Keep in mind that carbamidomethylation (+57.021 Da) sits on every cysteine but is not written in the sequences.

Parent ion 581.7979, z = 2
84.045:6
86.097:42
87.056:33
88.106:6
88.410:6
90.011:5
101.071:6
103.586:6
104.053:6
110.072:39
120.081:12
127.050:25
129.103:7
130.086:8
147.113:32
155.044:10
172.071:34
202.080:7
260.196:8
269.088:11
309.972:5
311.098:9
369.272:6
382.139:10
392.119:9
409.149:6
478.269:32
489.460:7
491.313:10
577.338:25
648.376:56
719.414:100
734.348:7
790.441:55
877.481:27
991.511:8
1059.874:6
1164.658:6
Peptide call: GNNSAAAVSMLK (firm)
PTMs: none | Theoretical neutral mass: 1161.5812 Da | Error: +0.0 ppm | Intensity explained: 71% | Bonds covered: 9 of 11 | Protein's organism: Homo sapiens
Labelled peaks:
719.414	y7
648.376	y6
790.441	y8
86.097	Imm-L/I
172.071	b2
87.056	Imm-N
147.113	y1
478.269	y4
877.481	y9
577.338	y5
269.088	b3-NH3
155.044	b2-NH3
260.196	y2
991.511	y10
130.086	y1-NH3
129.103	y1-H2O
104.053	Imm-M

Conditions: Sample species: Homo sapiens. Recorded for this sample: strain: HCA2-hTert; material: primary fibroblasts; genotype: wild type; treatment: heavy SILAC labeling (13C6 Arg, 13C6 Lys); time: 4 days of labeling; medium: SILAC MEM with 15% dialyzed FBS; setting: confluent quiescent culture; fraction: 5. Fragmentation was done with HCD.